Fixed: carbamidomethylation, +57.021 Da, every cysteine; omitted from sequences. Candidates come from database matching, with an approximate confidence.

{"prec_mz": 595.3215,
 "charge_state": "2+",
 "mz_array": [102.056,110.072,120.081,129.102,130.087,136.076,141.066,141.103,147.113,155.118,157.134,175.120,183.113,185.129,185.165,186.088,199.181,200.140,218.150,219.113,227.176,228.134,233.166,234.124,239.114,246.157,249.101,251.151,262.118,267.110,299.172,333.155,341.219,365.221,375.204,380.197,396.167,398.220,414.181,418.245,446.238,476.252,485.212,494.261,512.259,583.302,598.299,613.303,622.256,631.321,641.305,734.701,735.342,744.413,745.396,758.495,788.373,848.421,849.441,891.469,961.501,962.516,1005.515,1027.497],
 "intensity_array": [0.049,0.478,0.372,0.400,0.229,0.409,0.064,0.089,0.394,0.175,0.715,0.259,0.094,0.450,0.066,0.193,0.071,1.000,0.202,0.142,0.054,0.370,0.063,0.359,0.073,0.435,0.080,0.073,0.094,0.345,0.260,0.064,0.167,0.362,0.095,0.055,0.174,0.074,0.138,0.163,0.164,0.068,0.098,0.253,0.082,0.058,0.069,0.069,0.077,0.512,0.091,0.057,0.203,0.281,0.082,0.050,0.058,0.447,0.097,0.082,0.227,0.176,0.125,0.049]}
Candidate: LANFIHEFAK [almost certain]
Mods: none | Monoisotopic mass: 1188.6291 Da | Cleavages seen: 8 of 9 | Species: Neurospora crassa
Matched peaks: 147.113: y1; 218.150: y2; 365.221: y3; 494.261: y4; 631.321: y5; 744.413: y6; 891.469: y7; 1005.515: y8; 185.129: b2; 299.172: b3; 446.238: b4; 129.102: y1-H2O; 130.087: y1-NH3; 200.140: y2-H2O; 476.252: y4-H2O; 613.303: y5-H2O; 157.134: a2; 418.245: a4; 333.155: internal-ANF; 375.204: internal-NFI; 396.167: internal-HEF-H2O; 398.220: internal-FIH; 414.181: internal-HEF; 485.212: internal-HEFA; 512.259: internal-NFIH; 102.056: Imm-E; 110.072: Imm-H; 120.081: Imm-F

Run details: Sampled organism(s): Neurospora crassa. Experimental condition: strain: FGSC 2489; genotype: wild type; medium: Vogel's salts, pre-grown on 2% sucrose; treatment: cellobiose; dose: 0.5%; time: 2 minute. Cleaved with trypsin. Data acquired on Q Exactive.